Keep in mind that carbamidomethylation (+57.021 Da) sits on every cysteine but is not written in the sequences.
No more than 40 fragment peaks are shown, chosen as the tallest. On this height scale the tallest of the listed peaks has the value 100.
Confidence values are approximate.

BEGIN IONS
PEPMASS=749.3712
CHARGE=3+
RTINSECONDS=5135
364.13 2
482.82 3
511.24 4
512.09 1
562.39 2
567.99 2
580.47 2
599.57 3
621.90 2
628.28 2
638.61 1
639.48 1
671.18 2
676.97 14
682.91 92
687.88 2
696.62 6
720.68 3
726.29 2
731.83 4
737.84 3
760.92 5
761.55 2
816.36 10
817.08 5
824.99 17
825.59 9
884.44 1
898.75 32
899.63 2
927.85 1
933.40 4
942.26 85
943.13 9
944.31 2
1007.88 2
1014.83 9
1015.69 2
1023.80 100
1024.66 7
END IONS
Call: SLYSFQEEQLGTAHAVQMAK(+8) [fairly high, 90%]
Modifications: a heavy SILAC label on K20
Calculated monoisotopic mass: 2245.0929 Da
Error: -0.5 ppm
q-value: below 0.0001
From protein: Bifunctional protein GlmU (gcaD, A0A0H3KEI8)
Organism: Staphylococcus aureus
Order taken from the database: S1-L2, E8-Q9, T12-K20
Peak annotations:
- 1023.80: y18++
- 682.91: y18+++
- 942.26: y17++
- 898.75: y16++
- 824.99: y15++
- 816.36: y15-NH3++ or y15-H2O++
- 1014.83: y18-H2O++ or y18-NH3++
- 696.62: y13++
- 760.92: y14++
- 511.24: y10++
- 599.57: y16+++
- 482.82: y9++
- 364.13: b3
- 567.99: y11++

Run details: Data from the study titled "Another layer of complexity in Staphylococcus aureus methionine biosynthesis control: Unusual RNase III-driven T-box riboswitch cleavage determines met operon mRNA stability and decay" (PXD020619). This one is from Staphylococcus aureus subsp. aureus str. Newman. The protein sample was treated with trypsin for digestion. These are CID spectra. Fragments were measured at unit resolution, so match them within 0.5 m/z.